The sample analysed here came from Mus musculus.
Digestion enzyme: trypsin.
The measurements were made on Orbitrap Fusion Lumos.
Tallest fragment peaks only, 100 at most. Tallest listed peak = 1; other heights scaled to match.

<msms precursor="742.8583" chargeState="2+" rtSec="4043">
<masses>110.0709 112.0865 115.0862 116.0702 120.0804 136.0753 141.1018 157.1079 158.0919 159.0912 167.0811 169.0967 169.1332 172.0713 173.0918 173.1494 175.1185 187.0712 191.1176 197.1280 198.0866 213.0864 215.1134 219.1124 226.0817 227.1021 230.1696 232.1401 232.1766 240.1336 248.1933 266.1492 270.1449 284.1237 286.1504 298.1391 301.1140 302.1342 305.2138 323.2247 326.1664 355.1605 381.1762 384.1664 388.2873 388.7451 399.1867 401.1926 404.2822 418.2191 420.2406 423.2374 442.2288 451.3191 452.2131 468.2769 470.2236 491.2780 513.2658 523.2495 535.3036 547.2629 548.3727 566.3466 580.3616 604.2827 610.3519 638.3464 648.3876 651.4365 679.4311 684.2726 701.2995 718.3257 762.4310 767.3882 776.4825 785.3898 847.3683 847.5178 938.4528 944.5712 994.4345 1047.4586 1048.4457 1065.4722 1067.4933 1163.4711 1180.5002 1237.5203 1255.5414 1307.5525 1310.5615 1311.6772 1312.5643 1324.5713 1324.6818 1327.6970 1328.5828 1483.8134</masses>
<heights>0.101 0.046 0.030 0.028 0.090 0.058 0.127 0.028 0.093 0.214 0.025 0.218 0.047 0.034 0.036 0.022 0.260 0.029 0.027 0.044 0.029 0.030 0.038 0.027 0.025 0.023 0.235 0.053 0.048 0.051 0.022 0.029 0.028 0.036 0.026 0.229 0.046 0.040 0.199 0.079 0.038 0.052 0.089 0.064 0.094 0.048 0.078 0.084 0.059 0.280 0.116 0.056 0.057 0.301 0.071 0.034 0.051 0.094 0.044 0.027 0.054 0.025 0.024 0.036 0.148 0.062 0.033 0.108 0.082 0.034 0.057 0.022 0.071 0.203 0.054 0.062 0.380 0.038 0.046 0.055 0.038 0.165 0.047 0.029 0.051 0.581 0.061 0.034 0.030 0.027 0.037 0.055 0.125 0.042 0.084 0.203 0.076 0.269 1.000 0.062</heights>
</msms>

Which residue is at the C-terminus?
R, arginine.

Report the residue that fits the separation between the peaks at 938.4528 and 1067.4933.
It works out to 129.0405, which fits glutamate (E) (residue mass 129.0426).

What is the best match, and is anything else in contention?
[+304.2071]-DAFENGEWGR
Confidence: 0.99

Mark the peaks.
1065.4722: y9 | 418.2191: y3 | 175.1185: y1 | 159.0912: immonium W | 718.3257: y6 | 305.2138: tag ion | 420.2406: b1 | 638.3464: b3 | 491.2780: b2 | 158.0919: y1-NH3 | 120.0804: immonium F | 401.1926: y3-NH3 | 701.2995: y6-NH3 | 604.2827: y5 | 767.3882: b4 | 1067.4933: b7 | 232.1401: y2 | 1048.4457: y9-NH3 | 994.4345: y8 | 112.0865: immonium R-NH3 | 301.1140: internal-ENG | 847.3683: y7 | 215.1134: y2-NH3 | 938.4528: b6 | 610.3519: a3 | 1047.4586: y9-H2O | 157.1079: y1-H2O | 547.2629: y4
Likely co-fragmented peptide: [+304.2071]-TELNTAADSDQPLDK[+304.2071] (3+, m/z 742.73): 451.3191: y1 | 535.3036: b2 | 566.3466: y2 | 648.3876: b3 | 679.4311: y3 | 762.4310: b4 | 776.4825: y4